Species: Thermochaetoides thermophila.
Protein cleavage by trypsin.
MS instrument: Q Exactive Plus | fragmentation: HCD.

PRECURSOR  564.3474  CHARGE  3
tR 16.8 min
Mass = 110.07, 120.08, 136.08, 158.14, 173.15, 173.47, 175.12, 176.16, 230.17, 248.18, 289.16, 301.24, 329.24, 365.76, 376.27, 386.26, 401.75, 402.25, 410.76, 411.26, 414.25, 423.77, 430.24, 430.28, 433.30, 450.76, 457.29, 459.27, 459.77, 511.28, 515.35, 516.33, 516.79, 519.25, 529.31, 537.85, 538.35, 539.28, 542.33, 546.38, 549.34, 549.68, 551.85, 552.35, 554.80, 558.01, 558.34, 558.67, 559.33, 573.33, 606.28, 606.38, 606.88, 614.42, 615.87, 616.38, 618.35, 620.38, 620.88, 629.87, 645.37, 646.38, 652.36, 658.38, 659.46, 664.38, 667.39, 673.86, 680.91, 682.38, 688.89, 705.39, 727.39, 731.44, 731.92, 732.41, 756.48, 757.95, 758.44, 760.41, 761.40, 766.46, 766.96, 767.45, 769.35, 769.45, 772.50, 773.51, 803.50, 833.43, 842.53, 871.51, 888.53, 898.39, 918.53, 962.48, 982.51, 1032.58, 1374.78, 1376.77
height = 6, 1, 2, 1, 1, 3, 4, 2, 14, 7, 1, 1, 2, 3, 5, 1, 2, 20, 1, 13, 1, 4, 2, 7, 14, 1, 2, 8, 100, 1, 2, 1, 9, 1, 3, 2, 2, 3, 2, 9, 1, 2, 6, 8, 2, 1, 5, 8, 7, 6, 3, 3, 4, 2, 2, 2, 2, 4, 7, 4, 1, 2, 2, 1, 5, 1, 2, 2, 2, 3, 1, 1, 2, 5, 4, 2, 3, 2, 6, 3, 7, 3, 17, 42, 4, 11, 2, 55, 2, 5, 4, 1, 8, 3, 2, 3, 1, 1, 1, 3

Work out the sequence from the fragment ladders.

Precursor record: m/z 564.3474 | charge 3+ | neutral mass 1690.020 Da.

Start at 19.018 (water plus a proton) and follow the y series from the C-terminus:
y1 376.27: +357.25 = K(+229.16)
y2 433.30: +57.03 = G
y3 546.38: +113.08 = L/I
y4 659.46: +113.08 = L/I
y5 773.51: +114.05 = N
y6 888.53: +115.02 = possibly D
The gap from the last y ion to the whole peptide (MH+) is 802.50, which corresponds to a gap that this step does not resolve

Starting from a proton (1.007), the b series reads from the N-terminus:
b ion 803.50: +802.49 = a gap that this step does not resolve
b ion 918.53: +115.03 = possibly D
b ion 1032.58: +114.05 = N

So far the sequence reads {802.49}{115.03}NLLGK[TMT6plex], with masses in place of the unread parts. Read L as L or I.

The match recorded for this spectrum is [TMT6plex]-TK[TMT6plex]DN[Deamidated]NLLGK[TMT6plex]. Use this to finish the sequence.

The gap of 802.49 is [TMT6plex]-TK[TMT6plex]D, calculated 802.495.
The gap of 115.03 is N[Deamidated], calculated 115.027.
Total: 1690.023 Da calculated, 1690.020 Da from the precursor.

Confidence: 0.99
Peak labels: 230.17 (cleaved tag), 376.27 (y1), 402.25 (b3²⁺), 433.30 (y2), 450.76 (b4-H2O²⁺), 459.77 (b4²⁺), 516.79 (b5²⁺), 546.38 (y3), 558.34 (precursor-H2O³⁺), 558.67 (precursor-NH3³⁺), 573.33 (b6²⁺), 629.87 (b7²⁺), 658.38 (b8²⁺), 659.46 (y4), 680.91 (y8²⁺), 756.48 (y5-NH3), 773.51 (y5), 803.50 (b3), 871.51 (y6-NH3), 888.53 (y6), 918.53 (b4), 1032.58 (b5)